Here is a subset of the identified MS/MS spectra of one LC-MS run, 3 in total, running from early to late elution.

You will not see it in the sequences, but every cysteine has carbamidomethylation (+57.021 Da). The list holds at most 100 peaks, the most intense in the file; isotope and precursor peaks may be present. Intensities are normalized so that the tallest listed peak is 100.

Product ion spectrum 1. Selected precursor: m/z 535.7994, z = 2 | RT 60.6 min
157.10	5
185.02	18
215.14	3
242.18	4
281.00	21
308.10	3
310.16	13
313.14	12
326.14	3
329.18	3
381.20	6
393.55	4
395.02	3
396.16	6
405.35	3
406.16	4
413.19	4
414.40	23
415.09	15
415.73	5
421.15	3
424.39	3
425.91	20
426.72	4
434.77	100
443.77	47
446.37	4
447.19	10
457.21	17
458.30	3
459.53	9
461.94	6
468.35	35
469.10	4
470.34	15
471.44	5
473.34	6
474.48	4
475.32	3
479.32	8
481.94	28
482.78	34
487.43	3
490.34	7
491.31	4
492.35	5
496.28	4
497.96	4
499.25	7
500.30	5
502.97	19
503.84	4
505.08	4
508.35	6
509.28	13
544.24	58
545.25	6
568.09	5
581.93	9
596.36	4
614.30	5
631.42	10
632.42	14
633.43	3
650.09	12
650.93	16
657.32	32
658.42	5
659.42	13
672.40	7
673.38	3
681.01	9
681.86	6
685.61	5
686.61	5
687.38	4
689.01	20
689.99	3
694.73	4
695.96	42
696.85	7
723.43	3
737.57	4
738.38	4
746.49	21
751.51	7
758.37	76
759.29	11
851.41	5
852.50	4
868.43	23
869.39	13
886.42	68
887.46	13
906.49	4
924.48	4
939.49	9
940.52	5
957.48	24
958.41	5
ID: IAQTISFYK [confident]
Mods: none; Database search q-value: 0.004
Annotation: 310.16: y2 | 457.21: y3 | 544.24: y4 | 657.32: y5 | 758.37: y6 | 886.42: y7 | 443.77: y7++ | 957.48: y8 | 185.02: b2 | 313.14: b3 | 614.30: b6 | 924.48: b8 | 868.43: y7-H2O | 939.49: y8-H2O | 470.34: y8-H2O++ | 396.16: b4-H2O | 509.28: b5-H2O | 596.36: b6-H2O | 906.49: b8-H2O | 157.10: a2 | 458.30: y3 M+1 | 545.25: y4 M+1 | 658.42: y5 M+1 | 759.29: y6 M+1 | 887.46: y7 M+1 | 958.41: y8 M+1

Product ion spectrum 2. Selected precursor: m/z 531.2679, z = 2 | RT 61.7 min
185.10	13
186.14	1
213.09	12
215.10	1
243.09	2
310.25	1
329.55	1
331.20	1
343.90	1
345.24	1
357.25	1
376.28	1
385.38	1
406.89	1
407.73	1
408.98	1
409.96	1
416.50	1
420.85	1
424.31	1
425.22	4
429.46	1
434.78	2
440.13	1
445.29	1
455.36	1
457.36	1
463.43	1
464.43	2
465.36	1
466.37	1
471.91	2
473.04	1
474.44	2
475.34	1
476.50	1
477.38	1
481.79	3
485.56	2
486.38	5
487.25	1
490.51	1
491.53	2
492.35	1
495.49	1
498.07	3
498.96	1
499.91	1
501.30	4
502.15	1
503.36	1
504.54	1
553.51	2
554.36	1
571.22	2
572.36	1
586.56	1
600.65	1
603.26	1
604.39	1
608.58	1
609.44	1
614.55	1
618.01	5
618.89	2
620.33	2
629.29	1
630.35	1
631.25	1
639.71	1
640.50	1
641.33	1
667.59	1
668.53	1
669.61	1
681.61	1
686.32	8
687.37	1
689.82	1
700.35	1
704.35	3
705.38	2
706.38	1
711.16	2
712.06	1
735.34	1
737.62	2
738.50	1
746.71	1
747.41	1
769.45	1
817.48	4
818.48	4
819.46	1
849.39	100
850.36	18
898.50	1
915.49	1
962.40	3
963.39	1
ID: VIYDNFYK [probable]
Mods: none; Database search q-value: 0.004
Annotation: 571.22: y4 | 686.32: y5 | 849.39: y6 | 425.22: y6++ | 962.40: y7 | 481.79: y7++ | 213.09: b2 | 185.10: a2 | 687.37: y5 M+1 | 850.36: y6 M+1 | 963.39: y7 M+1

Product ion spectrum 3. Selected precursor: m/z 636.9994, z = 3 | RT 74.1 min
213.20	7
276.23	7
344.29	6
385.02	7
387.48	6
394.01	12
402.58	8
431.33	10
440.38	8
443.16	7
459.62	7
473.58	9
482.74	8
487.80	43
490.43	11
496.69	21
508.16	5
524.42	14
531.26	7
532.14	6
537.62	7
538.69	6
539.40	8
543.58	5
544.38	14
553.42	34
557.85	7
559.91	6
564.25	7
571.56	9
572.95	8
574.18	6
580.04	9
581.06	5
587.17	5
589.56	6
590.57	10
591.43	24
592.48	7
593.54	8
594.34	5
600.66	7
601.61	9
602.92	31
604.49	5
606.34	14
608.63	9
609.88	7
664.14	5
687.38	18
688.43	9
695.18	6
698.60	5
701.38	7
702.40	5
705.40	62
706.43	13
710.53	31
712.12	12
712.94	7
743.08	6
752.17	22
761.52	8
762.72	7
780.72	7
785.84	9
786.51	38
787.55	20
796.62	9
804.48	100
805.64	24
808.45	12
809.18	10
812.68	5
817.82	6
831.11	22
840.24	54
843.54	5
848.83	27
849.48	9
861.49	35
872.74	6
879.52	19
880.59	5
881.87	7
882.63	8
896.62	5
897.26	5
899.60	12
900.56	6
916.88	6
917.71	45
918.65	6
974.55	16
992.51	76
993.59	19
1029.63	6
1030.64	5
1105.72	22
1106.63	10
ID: VLSDETM(ox)SLIVNTTIEK [confident]
Mods: oxidation on M7; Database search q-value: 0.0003
Annotation: 276.23: y2 | 490.43: y4 | 591.43: y5 | 705.40: y6 | 804.48: y7 | 917.71: y8 | 213.20: b2 | 544.38: b5 | 879.52: b8 | 440.38: b8++ | 992.51: b9 | 496.69: b9++ | 1105.72: b10 | 553.42: b10++ | 602.92: b11++ | 710.53: b13++ | 687.38: y6-H2O | 796.62: y14-H2O++ | 840.24: y15-H2O++ | 861.49: b8-H2O | 431.33: b8-H2O++ | 974.55: b9-H2O | 487.80: b9-H2O++ | 752.17: b14-H2O++ | 592.48: y5 M+1 | 688.43: y6-H2O M+1 | 706.43: y6 M+1 | 880.59: b8 M+1 | 918.65: y8 M+1 | 993.59: b9 M+1 | 1106.63: b10 M+1

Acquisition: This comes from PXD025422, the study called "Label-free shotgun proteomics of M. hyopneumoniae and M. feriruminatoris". Species listed for the study: Mesomycoplasma hyopneumoniae 232 and Mycoplasma feriruminatoris. Whole-proteome label-free shotgun comparison of a slow-growing mycoplasma (M. hyopneumoniae) and a fast-growing one (M. feriruminatoris) to study proteome features linked to growth rate. Cells of each species were grown in their own medium, lysed with urea or SDS buffer, with two biological replicates per condition and species. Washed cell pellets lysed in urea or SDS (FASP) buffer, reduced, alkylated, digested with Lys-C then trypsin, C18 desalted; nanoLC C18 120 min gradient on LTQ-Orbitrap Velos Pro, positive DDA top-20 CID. Cleavage enzyme: trypsin. Acquisition details: instrument LTQ Orbitrap Velos, fragmentation CID. Fragment m/z values are accurate only to about 0.5.